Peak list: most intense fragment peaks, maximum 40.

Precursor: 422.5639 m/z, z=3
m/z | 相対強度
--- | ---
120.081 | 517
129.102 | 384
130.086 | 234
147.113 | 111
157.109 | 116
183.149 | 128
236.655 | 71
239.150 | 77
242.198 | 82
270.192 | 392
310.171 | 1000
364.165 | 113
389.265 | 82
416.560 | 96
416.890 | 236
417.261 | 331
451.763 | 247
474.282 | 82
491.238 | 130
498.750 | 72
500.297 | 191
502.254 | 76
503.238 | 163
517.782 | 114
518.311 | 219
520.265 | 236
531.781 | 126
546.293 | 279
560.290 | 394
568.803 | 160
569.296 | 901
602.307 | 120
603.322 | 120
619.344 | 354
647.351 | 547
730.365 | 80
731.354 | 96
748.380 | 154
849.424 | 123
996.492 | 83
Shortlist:
* RIFTEVRC(cam)GK (prob. 0.99)
Modifications: carbamidomethylation on C8
Calculated monoisotopic mass: 1264.6710 Da
Explained intensity: 72%
Bond coverage: 8 of 9
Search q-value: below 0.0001
Source protein: Nuclear pore complex protein (LOC113505821, A0A7E5WVA0)
Location: 257-266
Precursor neutral mass: 1264.670 Da
Marked peaks:
147.113: y1
364.165: y3
520.265: y4
310.171: y5^2
748.380: y6
849.424: y7
996.492: y8
498.750: y8^2
270.192: b2
417.261: b3
518.311: b4
647.351: b5
451.763: b7^2
531.781: b8^2
560.290: b9^2
129.102: y1-H2O
130.086: y1-NH3
502.254: y4-H2O
503.238: y4-NH3
602.307: y5-NH3
730.365: y6-H2O
731.354: y6-NH3
500.297: b4-H2O
242.198: a2
389.265: a3
416.560: precursor-H2O^3
416.890: precursor-NH3^3
120.081: imm F

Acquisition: Species: Trichoplusia ni. Sample details: strain: High Five cells; material: purified recombinant human UBR4/KCMF1/CALM1 complex with copurified insect proteins; extract: HisTrap affinity and size-exclusion purification. Cleavage enzyme: trypsin. For these measurements the instrument was Orbitrap Exploris 480 and fragmentation was done by HCD.